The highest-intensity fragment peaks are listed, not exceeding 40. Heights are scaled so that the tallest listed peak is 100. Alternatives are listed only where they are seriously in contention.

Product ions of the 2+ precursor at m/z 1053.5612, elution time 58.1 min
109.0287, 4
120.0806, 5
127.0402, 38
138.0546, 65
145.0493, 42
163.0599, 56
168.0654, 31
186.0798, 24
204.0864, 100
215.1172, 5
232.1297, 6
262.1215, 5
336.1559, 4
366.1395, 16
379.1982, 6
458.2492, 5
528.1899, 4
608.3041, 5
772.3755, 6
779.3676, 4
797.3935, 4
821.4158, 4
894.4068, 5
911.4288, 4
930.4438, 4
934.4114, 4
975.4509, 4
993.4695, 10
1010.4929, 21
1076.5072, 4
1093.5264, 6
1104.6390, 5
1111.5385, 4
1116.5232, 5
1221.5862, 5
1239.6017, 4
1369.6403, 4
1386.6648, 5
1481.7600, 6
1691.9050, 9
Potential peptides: {"VVDTPITEM[Oxidation]GFTGLAVGAALK": "toss-up, 45%"}
Measured neutral mass: 2105.108 Da
Interpreted peaks: immonium F at 120.0806; y12 at 1104.6390; y15 at 1481.7600; y17 at 1691.9050

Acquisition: Cleavage enzyme: trypsin.